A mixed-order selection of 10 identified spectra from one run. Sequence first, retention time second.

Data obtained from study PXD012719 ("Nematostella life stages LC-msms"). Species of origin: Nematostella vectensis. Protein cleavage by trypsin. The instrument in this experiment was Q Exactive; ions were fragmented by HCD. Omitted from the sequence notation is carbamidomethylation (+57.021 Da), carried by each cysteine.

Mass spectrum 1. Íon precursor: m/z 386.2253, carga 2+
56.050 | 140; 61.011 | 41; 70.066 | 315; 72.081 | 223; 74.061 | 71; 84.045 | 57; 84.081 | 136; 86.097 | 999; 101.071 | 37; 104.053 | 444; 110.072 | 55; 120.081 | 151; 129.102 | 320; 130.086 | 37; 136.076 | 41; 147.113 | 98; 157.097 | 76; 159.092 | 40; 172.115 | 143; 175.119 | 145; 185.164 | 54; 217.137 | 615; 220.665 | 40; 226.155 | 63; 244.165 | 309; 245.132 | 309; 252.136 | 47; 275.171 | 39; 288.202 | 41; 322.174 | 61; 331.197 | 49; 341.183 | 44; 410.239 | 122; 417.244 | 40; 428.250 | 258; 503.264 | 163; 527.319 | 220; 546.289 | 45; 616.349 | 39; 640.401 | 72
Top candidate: MLVPSPK
Confidence in the match: secure
Assignments: P immonium (70.066), V immonium (72.081), K-NH3 immonium (84.081), L/I immonium (86.097), M immonium (104.053), y(1)-H2O (129.102), y(1)-NH3 (130.086), y(1) (147.113), a(2) (217.137), y(2)-H2O (226.155), y(2) (244.165), b(2) (245.132), y(3) (331.197), y(4)-H2O (410.239), y(4) (428.250), y(5) (527.319), y(6) (640.401)
Recorded at 53.5 min

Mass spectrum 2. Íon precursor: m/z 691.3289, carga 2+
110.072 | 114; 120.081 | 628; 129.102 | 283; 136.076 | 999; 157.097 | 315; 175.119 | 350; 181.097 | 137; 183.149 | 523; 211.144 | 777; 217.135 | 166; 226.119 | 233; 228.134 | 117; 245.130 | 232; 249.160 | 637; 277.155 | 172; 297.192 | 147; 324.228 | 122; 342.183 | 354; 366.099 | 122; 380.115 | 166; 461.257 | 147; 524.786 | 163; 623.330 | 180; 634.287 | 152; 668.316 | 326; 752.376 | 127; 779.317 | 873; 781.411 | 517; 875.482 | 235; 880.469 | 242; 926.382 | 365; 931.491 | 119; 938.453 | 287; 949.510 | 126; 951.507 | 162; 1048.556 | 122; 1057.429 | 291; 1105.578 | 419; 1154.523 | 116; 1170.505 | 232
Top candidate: VGASEWEYWVR
Confidence in the match: probable
Assignments: a(2) (129.102), Y immonium (136.076), b(2) (157.097), y(1) (175.119), b(3) (228.134), y(4) (623.330), y(5) (752.376), y(6) (938.453), y(8) (1154.523)
Likely co-fragmented peptide: IPLMFPSMCER (2+), giving b(2) (211.144), b(3) (324.228), y(6) (779.317), y(7) (926.382), y(8) (1057.429), y(9) (1170.505)
Recorded at 102.4 min

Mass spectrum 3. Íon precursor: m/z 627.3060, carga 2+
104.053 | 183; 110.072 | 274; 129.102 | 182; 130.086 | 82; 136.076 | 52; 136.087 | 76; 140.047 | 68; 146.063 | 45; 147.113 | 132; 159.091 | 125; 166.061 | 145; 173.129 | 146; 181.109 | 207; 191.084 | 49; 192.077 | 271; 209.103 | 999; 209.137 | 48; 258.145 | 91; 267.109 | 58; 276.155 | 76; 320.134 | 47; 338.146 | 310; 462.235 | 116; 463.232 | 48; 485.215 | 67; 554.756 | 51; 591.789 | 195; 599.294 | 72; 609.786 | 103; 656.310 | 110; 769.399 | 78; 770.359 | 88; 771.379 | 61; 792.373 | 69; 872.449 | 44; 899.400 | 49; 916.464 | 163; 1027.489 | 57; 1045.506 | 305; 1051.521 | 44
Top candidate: AHEFLGHWEK
Confidence in the match: secure
Assignments: H immonium (110.072), y(1)-H2O (129.102), y(1)-NH3 (130.086), y(1) (147.113), W immonium (159.091), a(2) (181.109), b(2) (209.103), y(2)-H2O (258.145), internal HE (267.109), y(2) (276.155), b(3)-H2O (320.134), b(3) (338.146), y(3) (462.235), b(4) (485.215), y(9)^2+ (591.789), y(4) (599.294), y(5) (656.310), y(6) (769.399), b(7) (792.373), y(7) (916.464), y(8) (1045.506)
Recorded at 51.6 min

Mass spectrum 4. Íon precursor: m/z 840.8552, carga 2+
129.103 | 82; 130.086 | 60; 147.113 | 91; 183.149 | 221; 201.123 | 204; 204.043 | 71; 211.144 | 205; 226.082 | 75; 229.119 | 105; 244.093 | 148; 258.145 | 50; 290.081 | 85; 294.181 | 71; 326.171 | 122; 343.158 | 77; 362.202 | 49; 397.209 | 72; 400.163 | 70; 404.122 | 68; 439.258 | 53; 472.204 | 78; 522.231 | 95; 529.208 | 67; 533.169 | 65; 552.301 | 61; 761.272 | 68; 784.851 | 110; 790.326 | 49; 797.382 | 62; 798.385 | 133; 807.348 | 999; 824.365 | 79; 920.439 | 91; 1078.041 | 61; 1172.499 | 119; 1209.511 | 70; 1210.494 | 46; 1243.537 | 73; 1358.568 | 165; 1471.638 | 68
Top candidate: DINECEIPGMCSQK
Confidence in the match: secure
Assignments: y(1)-H2O (129.103), y(1)-NH3 (130.086), y(1) (147.113), internal IP-CO (183.149), a(2) (201.123), internal IP (211.144), internal NE-H2O (226.082), b(2) (229.119), internal NE (244.093), y(2)-NH3 (258.145), internal EC (290.081), b(3) (343.158), y(3) (362.202), internal EIPG (397.209), internal NEC (404.122), b(4) (472.204), y(4) (522.231), internal NECE (533.169), b(6) (761.272), y(7)-NH3 (790.326), y(7) (807.348), y(8) (920.439), y(10) (1209.511)
Recorded at 78.5 min

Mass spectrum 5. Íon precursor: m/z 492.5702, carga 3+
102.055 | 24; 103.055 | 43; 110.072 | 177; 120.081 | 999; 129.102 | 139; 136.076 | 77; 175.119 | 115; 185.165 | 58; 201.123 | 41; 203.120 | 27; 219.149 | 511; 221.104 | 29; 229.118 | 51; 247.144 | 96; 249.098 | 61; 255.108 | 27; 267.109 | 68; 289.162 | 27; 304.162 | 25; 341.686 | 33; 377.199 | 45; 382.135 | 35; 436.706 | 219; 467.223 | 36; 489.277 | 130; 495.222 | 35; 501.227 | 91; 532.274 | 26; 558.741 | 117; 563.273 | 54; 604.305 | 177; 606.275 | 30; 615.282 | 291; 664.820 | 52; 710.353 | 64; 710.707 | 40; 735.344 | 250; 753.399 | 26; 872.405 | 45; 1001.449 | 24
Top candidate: FVLDEHMDSINR
Confidence in the match: secure
Assignments: E immonium (102.055), H immonium (110.072), F immonium (120.081), y(1) (175.119), internal SI (201.123), a(2) (219.149), internal LD (229.118), b(2) (247.144), internal EH-H2O (249.098), internal EH (267.109), y(2) (289.162), internal DEH (382.135), b(7)^2+ (436.706), y(4) (489.277), internal LDEH (495.222), y(8)^2+ (501.227), y(9)^2+ (558.741), b(5) (604.305), y(10)-H2O^2+ (606.275), y(10)^2+ (615.282), y(11)^2+ (664.820), y(6) (735.344), b(7) (872.405), y(8) (1001.449)
Recorded at 74.7 min

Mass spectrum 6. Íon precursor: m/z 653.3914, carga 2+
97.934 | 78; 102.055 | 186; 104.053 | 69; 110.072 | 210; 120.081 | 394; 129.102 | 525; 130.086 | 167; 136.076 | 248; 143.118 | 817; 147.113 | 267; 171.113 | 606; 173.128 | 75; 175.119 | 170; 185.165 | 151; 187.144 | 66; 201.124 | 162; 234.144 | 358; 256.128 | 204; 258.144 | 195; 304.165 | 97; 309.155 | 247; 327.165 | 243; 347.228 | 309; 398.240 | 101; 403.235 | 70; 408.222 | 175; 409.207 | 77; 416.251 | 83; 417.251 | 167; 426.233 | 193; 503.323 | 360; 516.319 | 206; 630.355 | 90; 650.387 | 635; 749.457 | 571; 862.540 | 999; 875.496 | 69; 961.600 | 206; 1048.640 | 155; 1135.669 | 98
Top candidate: GLSSVLVFGVISK
Confidence in the match: secure
Assignments: F immonium (120.081), y(1)-H2O (129.102), y(1)-NH3 (130.086), a(2) (143.118), y(1) (147.113), b(2) (171.113), internal LS-CO (173.128), internal LS (201.124), y(2) (234.144), b(3) (258.144), internal VFG (304.165), b(4)-H2O (327.165), y(3) (347.228), internal VFGV (403.235), internal LVFG (417.251), b(5)-H2O (426.233), y(5) (503.323), y(6) (650.387), y(7) (749.457), y(8) (862.540), y(9) (961.600), y(10) (1048.640), y(11) (1135.669)
Recorded at 115.6 min

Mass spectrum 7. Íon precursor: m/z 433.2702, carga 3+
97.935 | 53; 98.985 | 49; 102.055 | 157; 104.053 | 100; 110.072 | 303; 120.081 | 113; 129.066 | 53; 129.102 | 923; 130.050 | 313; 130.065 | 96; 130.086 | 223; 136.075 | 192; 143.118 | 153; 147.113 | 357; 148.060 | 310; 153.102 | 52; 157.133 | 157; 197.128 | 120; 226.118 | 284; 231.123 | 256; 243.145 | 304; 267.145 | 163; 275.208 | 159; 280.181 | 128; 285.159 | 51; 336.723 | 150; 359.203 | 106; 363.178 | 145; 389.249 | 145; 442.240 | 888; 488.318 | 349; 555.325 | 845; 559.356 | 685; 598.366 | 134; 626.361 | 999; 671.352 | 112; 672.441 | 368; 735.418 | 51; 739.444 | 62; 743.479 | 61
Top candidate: RAVDLALAVNKK
Confidence in the match: secure
Assignments: y(1)-H2O (129.102), y(1)-NH3 (130.086), y(1) (147.113), internal NK (243.145), y(2) (275.208), y(5)^2+ (280.181), y(6)^2+ (336.723), y(3) (389.249), b(4) (442.240), y(4) (488.318), b(5) (555.325), y(5) (559.356), a(6) (598.366), b(6) (626.361), y(6) (672.441), b(7) (739.444), y(7) (743.479)
Recorded at 50.8 min

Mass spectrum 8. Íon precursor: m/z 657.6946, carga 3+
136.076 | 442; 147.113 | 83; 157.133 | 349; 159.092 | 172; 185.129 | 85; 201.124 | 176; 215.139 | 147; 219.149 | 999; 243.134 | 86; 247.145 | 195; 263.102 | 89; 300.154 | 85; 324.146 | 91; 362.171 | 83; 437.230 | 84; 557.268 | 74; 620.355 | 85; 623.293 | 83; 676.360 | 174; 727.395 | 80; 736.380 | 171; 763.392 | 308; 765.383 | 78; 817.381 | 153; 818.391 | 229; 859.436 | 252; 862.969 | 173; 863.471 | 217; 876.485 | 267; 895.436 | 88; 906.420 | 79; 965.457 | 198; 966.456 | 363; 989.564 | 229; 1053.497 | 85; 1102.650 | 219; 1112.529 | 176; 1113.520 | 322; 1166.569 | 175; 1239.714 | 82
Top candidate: FVDAIWHLLLSTSNNIK
Confidence in the match: secure
Assignments: y(1) (147.113), internal AI-CO (157.133), W immonium (159.092), internal AI (185.129), internal LS (201.124), a(2) (219.149), b(2) (247.145), internal DAI (300.154), internal WH (324.146), b(3) (362.171), internal IWH (437.230), y(11)^2+ (620.355), y(6) (676.360), y(7) (763.392), y(8)-NH3 (859.436), y(15)^2+ (862.969), y(15)^2+ isotope (863.471), y(8) (876.485), y(9) (989.564), y(10) (1102.650), y(11) (1239.714)
Recorded at 137.7 min

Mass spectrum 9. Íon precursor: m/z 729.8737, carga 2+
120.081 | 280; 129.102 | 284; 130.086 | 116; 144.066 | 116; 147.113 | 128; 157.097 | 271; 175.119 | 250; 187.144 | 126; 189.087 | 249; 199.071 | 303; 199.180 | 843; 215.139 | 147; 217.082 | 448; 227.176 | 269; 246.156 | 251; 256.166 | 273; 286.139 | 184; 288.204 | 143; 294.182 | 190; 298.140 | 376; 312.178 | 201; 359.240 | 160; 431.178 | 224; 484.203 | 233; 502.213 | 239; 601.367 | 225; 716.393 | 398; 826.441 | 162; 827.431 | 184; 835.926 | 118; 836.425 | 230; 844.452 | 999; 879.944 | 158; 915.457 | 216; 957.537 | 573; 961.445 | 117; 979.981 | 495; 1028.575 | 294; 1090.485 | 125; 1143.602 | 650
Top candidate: DTVDAIQDELLAR
Confidence in the match: secure
Assignments: y(1) (175.119), a(2) (189.087), b(2)-H2O (199.071), internal LL-CO (199.180), b(2) (217.082), internal LL (227.176), y(2) (246.156), internal VDA (286.139), b(3)-H2O (298.140), y(3) (359.240), b(4) (431.178), b(5)-H2O (484.203), b(5) (502.213), y(5) (601.367), y(6) (716.393), y(7)-H2O (826.441), y(7)-NH3 (827.431), y(7) (844.452), y(8) (957.537), y(9) (1028.575), y(10) (1143.602)
Recorded at 107.3 min

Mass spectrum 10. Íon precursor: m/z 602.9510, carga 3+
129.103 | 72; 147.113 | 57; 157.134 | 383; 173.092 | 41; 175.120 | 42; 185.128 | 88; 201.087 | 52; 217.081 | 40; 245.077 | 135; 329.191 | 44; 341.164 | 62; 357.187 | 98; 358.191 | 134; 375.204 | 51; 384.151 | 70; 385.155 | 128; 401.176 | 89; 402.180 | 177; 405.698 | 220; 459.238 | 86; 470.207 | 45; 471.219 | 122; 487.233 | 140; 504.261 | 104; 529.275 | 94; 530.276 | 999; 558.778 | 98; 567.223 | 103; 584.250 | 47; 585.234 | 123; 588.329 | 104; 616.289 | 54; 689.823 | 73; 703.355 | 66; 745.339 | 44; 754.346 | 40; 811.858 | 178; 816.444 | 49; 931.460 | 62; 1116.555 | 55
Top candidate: AIDEFDGQDLDGRPMK
Confidence in the match: secure
Assignments: y(1)-H2O (129.103), y(1) (147.113), a(2) (157.134), b(2) (185.128), internal DE-CO (217.081), internal DE (245.077), y(3) (375.204), y(10)^2+ (558.778), y(5) (588.329), y(11)^2+ (616.289), y(12)^2+ (689.823), y(6) (703.355), y(13)-H2O^2+ (745.339), y(13)^2+ (754.346), y(14)^2+ (811.858), y(7) (816.444), y(8) (931.460), y(10) (1116.555)
Recorded at 72.4 min